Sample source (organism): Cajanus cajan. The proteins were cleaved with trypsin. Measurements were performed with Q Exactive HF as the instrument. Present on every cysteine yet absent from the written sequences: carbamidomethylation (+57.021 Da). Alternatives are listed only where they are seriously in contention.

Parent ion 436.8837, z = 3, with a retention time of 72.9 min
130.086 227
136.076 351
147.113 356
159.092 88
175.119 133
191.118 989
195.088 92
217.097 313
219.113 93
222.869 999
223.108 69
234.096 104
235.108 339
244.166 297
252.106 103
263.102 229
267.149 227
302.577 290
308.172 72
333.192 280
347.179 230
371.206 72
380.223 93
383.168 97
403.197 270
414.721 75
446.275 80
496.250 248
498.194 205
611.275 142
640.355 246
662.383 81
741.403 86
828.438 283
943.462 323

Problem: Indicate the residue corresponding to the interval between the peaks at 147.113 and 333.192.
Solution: Observed 186.079, residue mass 186.079, matched to tryptophan (W).

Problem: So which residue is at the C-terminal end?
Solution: K, that is, lysine.

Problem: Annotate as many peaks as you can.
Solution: 130.086 is y1-17 | 147.113 is y1 | 159.092 is imm(W) | 191.118 is a2 | 219.113 is b2 | 308.172 is int. GHL | 333.192 is y2 | 371.206 is y6^2+ | 383.168 is int. STGH | 414.721 is y7^2+ | 446.275 is y3 | 640.355 is y5 | 741.403 is y6 | 828.438 is y7 | 943.462 is y8

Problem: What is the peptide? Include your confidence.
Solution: {"AFFDSTGHLWK": "99%"}

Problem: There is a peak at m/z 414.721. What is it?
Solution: The signal at m/z 414.721 corresponds to y7^2+, namely the last 7 residues (STGHLWK), charge 2+.

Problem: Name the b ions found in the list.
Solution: b2.